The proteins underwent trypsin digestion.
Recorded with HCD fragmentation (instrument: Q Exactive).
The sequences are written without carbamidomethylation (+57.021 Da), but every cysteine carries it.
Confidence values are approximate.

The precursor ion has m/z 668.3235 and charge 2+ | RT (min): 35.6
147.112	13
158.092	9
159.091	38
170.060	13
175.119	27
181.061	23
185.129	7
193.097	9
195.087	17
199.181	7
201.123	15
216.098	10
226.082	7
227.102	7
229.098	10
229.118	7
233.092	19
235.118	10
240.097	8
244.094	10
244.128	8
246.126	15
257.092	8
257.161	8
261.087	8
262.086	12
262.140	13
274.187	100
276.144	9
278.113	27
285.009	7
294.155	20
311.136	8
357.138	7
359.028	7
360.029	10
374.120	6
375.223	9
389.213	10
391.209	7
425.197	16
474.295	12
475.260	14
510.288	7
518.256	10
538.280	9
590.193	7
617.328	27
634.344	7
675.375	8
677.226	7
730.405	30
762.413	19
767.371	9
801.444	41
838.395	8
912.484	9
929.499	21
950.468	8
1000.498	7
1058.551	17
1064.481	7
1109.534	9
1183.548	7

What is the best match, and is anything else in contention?
1) YNEQALVEDVR	very likely, 90%

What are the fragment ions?
158.092 = y1-17 | 175.119 = y1 | 257.161 = y2-17 | 261.087 = b2-17 | 274.187 = y2 | 278.113 = b2 | 389.213 = y3 | 518.256 = y4 | 617.328 = y5 | 730.405 = y6 | 801.444 = y7 | 912.484 = y8-17 | 929.499 = y8 | 1058.551 = y9

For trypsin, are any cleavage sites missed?
Zero.

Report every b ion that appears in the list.
b2.